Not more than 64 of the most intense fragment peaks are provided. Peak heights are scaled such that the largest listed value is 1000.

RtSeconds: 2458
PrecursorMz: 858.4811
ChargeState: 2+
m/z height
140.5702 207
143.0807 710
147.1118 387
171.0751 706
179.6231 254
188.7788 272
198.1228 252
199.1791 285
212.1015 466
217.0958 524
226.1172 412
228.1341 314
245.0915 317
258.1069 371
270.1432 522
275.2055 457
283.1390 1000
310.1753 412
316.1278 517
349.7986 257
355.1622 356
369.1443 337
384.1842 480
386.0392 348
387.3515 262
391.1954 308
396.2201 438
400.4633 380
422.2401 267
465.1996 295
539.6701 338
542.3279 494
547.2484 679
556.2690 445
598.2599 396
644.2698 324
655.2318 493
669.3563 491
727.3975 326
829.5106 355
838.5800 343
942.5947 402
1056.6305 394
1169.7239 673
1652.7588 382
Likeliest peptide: [Acetyl]-GAVNYINLAQEIIKK
How sure: 85%
Theoretical neutral mass: 1714.9618 Da
Intensity explained: 33%
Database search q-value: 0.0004
From protein: Cobyrinic acid a,c-diamide synthase (Fjoh_0202, A5FNH7)
Protein positions: 238-252
Taxon: Flavobacterium johnsoniae
Neutral mass: 1714.948 Da
Order not shown by the fragments: G1-A2, A9-I13
Annotation:
- a2, 143.0807
- y1, 147.1118
- b2, 171.0751
- b3, 270.1432
- y2, 275.2055
- b4, 384.1842
- int NYI, 391.1954
- b5, 547.2484
- y7, 829.5106
- y8, 942.5947
- y9, 1056.6305
- y10, 1169.7239

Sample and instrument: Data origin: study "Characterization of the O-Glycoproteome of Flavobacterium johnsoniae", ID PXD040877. Taxonomy: Flavobacterium johnsoniae UW101. Sample conditions: strain: UW101; material: soluble fraction; extract: SDS-PAGE gel bands, trypsin digest. Proteins were subjected to digestion with trypsin. Instrument for these spectra: Orbitrap Fusion Lumos.